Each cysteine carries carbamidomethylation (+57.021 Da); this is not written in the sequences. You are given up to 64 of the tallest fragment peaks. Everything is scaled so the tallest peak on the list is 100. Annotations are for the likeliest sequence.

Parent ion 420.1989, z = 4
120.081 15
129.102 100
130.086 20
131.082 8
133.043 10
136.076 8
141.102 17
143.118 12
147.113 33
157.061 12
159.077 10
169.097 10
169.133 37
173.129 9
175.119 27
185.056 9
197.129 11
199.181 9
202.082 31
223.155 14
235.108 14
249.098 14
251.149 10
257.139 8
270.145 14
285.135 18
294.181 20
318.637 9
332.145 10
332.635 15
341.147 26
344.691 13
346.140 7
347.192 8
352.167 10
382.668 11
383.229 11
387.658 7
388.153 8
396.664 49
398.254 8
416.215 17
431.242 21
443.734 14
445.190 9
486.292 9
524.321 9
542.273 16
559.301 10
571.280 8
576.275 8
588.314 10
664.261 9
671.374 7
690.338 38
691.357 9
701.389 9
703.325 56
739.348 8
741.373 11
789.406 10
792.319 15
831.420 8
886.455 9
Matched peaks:
147.113,y1
294.181,y2
431.242,y3
559.301,y4
690.338,y5
789.406,y6
886.455,y7
443.734,y7++
159.077,b2
664.261,b6
332.635,b6++
792.319,b7
396.664,b7++
445.190,b8++
129.102,y1-H2O
130.086,y1-NH3
542.273,y4-NH3
387.658,b7-H2O++
388.153,b7-NH3++
131.082,a2
332.145,int(GHH)
120.081,Imm-F
133.043,Imm-C(cam)
Rank 1: TGHHCAQPVMQHFK - 99%
PTMs: only the fixed ones | Elemental formula: C72H108N24O19S2 | Calculated mass: 1676.7664 Da | Precursor error: +0.1 ppm | Share of listed intensity explained: 45% | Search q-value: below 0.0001 | Observed mass: 1676.766 Da

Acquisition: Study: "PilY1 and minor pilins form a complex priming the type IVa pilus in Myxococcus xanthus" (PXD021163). The sample was sourced from Myxococcus xanthus DK 1622. Experimental condition: strain: DK1622 derivative. Protease: trypsin. Source instrument: Q Exactive.